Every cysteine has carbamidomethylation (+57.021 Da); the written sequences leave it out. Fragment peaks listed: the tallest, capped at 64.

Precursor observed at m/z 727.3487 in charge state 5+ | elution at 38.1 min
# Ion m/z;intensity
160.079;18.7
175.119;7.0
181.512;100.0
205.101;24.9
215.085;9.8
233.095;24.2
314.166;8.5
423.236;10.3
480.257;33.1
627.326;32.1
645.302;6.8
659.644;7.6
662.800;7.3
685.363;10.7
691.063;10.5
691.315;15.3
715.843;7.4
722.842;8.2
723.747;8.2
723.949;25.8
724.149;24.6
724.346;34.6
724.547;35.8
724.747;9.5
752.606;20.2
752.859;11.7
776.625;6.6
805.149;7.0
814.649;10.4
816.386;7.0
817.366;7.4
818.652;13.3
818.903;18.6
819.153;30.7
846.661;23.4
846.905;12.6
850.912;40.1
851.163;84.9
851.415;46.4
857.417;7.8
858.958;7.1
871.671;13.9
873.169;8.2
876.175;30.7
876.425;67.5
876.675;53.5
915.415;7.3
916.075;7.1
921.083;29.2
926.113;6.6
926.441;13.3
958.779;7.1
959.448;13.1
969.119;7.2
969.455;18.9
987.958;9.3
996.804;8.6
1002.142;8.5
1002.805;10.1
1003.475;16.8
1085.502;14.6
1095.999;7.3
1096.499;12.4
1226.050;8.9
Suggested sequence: MTEGLVKLPDVCVTDKNDTFHFNNETFGTFR, fairly confident, 90%
Modified residues: only the fixed ones | Elemental formula: C160H242N42O51S2 | Intensity explained: 35% | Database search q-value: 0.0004 | From protein: Uncharacterized protein (CHLRE_12g529050v5, A0A2K3D4N7) | Taxon: Chlamydomonas reinhardtii | Measured neutral mass: 3631.707 Da | Stretches of unproven order: M1-T2, E3-K7, P9-V11, C12-V13, T14-D15, K16-F22, T29-F30
Annotated peaks: 175.119 y1 | 423.236 y3 | 480.257 y4 | 627.326 y5 | 314.166 y5(2+) | 857.417 y7 | 1085.502 y9 | 987.958 y16(2+) | 1095.999 y18(2+) | 817.366 y20(3+) | 921.083 y23(3+) | 958.779 y24(3+) | 233.095 b2 | 926.113 b24(3+) | 969.119 b25(3+) | 1002.805 b26(3+) | 215.085 b2-H2O | 205.101 a2 | 723.747 precursor-H2O(5+) | 723.949 precursor-NH3(5+) | 724.149 precursor-NH3(5+) iso1 | 724.346 precursor-NH3(5+) iso2 | 724.547 precursor-NH3(5+) iso3 | 926.441 b24(3+) iso1 | 969.455 b25(3+) iso1 | 1096.499 y18(2+) iso1

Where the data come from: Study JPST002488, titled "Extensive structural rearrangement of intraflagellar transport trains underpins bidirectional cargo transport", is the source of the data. Sample species: Chlamydomonas reinhardtii. Sample conditions: strain: CC-4422 (dhc1b-3, mt+); genotype: dhc1b-3 temperature-sensitive dynein-2 heavy chain mutant; material: cilia; treatment: 34 °C for 10 hours, in situ DSSO cross-linking; medium: Tris-acetate-phosphate (TAP); extract: DSSO cross-linked peptides, size exclusion chromatography fraction; fraction: SEC A4. Digested with trypsin. The peptides were measured on Orbitrap Eclipse.